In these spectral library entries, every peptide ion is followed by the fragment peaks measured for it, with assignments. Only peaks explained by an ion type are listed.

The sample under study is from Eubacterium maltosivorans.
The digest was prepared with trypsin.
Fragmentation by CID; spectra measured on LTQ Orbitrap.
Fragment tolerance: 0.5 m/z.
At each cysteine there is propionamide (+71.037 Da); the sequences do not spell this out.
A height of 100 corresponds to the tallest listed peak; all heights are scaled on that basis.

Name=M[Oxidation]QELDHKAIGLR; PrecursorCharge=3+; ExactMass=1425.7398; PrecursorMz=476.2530
329.4/11 [y6²⁺]; 345.3/25 [y3]
397.9/100 [y7²⁺]; 455.2/30 [y8²⁺]
458.2/82 [y4]; 470.4/59 [prec-H2O³⁺]
529.5/36 [y5]; 541.8/14 [b9²⁺]
576.6/43 [y10²⁺]; 633.3/28 [b5]
END
How sure: confident

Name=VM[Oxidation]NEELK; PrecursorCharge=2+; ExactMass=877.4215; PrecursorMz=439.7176
147.0/7 [y1]; 247.1/15 [b2]
260.2/34 [y2]; 371.3/4 [y3-H2O]
390.4/19 [y6²⁺]; 431.1/30 [prec-H2O²⁺]
472.2/3 [b4-H2O]; 490.3/4 [b4]
518.4/5 [y4]; 602.3/7 [b5-NH3]
615.4/3 [y5-NH3]; 619.2/31 [b5]
620.3/5 [b5 M+1]; 632.4/100 [y5]
633.4/15 [y5 M+1]; 715.4/13 [b6-NH3]
732.2/9 [b6]; 733.4/3 [b6 M+1]
779.4/34 [y6]; 780.4/7 [y6 M+1]
END
How sure: confident

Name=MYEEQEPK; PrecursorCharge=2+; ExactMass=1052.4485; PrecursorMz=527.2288
267.1/43 [a2]; 294.9/45 [b2]
461.9/28 [y7²⁺]; 630.4/16 [y5]
759.4/100 [y6]; 760.3/15 [y6 M+1]
922.6/11 [y7]
END
How sure: probable